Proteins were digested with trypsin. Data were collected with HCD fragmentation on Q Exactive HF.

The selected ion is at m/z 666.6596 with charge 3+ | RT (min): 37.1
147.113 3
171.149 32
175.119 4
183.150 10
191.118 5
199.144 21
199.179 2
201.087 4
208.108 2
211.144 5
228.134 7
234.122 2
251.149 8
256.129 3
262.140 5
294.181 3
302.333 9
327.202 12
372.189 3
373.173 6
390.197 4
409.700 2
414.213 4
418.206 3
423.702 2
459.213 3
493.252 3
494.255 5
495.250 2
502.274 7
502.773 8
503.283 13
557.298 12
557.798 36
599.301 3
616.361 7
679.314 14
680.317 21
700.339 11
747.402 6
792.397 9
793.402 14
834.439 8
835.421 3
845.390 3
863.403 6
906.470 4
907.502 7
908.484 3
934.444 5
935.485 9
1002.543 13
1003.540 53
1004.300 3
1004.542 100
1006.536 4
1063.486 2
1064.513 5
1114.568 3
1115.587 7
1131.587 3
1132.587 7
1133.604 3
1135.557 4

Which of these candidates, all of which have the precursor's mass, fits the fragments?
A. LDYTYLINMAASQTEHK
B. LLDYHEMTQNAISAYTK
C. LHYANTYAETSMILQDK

C, sequence LHYANTYAETSMILQDK.

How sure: 0.99
What each peak is: 147.113 is y1 | 262.140 is y2 | 390.197 is y3 | 503.283 is y4 | 616.361 is y5 | 747.402 is y6 | 834.439 is y7 | 935.485 is y8 | 1064.513 is y9 | 1135.557 is y10 | 251.149 is b2 | 414.213 is b3 | 599.301 is b5 | 700.339 is b6 | 863.403 is b7 | 934.444 is b8 | 1063.486 is b9 | 372.189 is y3-H2O | 373.173 is y3-NH3 | 234.122 is b4-H2O++ | 845.390 is b7-H2O | 459.213 is b8-NH3++